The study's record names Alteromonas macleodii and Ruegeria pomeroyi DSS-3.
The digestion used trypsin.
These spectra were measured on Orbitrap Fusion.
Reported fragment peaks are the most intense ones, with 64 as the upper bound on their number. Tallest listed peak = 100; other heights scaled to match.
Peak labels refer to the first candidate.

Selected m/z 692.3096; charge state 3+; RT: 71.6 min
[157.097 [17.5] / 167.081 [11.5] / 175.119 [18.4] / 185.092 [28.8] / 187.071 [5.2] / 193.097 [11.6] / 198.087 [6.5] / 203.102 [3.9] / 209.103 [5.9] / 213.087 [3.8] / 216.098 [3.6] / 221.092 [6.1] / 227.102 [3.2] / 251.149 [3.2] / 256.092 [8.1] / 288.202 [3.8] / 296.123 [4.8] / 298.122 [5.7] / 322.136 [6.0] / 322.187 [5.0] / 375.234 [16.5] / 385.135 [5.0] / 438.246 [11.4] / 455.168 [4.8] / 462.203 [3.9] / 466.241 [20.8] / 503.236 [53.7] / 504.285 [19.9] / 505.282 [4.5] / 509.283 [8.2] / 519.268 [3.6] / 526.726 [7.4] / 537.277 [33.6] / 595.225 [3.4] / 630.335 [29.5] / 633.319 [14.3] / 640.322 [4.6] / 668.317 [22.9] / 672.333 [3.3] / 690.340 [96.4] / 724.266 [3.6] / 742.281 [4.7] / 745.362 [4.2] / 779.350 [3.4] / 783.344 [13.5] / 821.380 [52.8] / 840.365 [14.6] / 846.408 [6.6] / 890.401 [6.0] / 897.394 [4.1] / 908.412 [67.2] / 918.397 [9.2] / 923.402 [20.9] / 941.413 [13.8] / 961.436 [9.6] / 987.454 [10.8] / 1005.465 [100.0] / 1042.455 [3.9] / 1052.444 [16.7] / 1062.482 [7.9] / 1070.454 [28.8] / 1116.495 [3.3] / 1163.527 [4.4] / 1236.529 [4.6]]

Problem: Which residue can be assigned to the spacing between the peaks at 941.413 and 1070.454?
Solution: For a gap of 129.041, the match is glutamate (E), with residue mass 129.043.

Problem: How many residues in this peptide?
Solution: The peptide has 20 residues.

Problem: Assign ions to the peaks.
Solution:
- 175.119: y1+ +R
- 288.202: y2+ +I
- 375.234: y3+ +S
- 633.319: y5+ +EE
- 690.340: y6+ +G
- 821.380: y7+ +M
- 908.412: y8+ +S
- 1005.465: y9+ +P
- 503.236: y9++
- 216.098: b3+ +GSA
- 466.241: b5+ +LH
- 537.277: b6+ +A
- 668.317: b7+ +M
- 783.344: b8+ +N(+0.98)
- 840.365: b9+ +G
- 941.413: b10+ +T
- 1070.454: b11+ +E
- 672.333: y6-H2O+
- 890.401: y8-H2O+
- 987.454: y9-H2O+
- 1116.495: y10-H2O+
- 198.087: b3-H2O+
- 519.268: b6-H2O+
- 923.402: b10-H2O+
- 462.203: b10-H2O++
- 1052.444: b11-H2O+
- 526.726: b11-H2O++
- 1236.529: b13-H2O+
- 438.246: a5+
- 509.283: a6+
- 640.322: a7+
- 1042.455: a11+
- 157.097: internal PS-CO
- 167.081: internal PS-H2O
- 185.092: internal PS
- 187.071: internal GE
- 209.103: internal HA
- 227.102: internal EP
- 251.149: internal LH
- 322.187: internal ALH
- 455.168: internal HAMN(+0.98)

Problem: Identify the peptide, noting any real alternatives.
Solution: {"GSALHAMN(+0.98)GTEPSMGEESIR": "99%"}

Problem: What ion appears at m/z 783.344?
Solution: m/z 783.344 is b8+: the first 8 residues (GSALHAMN), charge 1+.

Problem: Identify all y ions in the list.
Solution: y1, y2, y3, y5, y6, y7, y8 and y9.